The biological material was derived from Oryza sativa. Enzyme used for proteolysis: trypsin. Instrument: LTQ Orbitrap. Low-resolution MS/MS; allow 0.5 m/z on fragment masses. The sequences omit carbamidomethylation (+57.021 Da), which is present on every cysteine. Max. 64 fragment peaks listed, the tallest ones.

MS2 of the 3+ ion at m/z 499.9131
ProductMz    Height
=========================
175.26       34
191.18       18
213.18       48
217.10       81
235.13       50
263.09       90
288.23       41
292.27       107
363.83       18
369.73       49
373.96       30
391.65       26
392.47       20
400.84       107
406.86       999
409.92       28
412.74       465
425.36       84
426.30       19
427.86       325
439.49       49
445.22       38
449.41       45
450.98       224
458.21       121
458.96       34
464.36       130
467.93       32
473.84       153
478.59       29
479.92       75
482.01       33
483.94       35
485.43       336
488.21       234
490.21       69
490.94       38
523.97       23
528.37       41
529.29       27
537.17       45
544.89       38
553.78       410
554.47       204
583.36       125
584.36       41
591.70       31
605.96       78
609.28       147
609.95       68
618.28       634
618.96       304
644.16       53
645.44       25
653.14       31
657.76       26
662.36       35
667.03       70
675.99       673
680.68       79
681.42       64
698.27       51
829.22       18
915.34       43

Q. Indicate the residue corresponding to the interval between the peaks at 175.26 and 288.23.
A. Here the gap is 112.97, a match for leucine or isoleucine (L/I) with its residue mass of 113.08.

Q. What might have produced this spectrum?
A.
- FDEHDRDSAHLR	firm

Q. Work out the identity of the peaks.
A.
175.26: y1
288.23: y2
425.36: y3
583.36: y5
292.27: y5(2+)
698.27: y6
427.86: y7(2+)
485.43: y8(2+)
553.78: y9(2+)
618.28: y10(2+)
412.74: y10(3+)
675.99: y11(2+)
450.98: y11(3+)
263.09: b2
644.16: b5
400.84: b6(2+)
915.34: b7
458.21: b7(2+)
605.96: b10(2+)
662.36: b11(2+)
609.28: y10-H2O(2+)
235.13: a2
426.30: y3+i
584.36: y5+i

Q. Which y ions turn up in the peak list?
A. y1, y2, y3, y5, y6, y7, y8, y9, y10 and y11.

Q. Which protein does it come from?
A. RRM domain-containing protein (OsJ_28175, B9FYF5), residues 238 to 249.

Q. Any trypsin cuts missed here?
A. After R6; 1 in total.

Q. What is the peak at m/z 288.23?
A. You are looking at y2 at m/z 288.23, which corresponds to the last 2 residues (LR), charge 1+.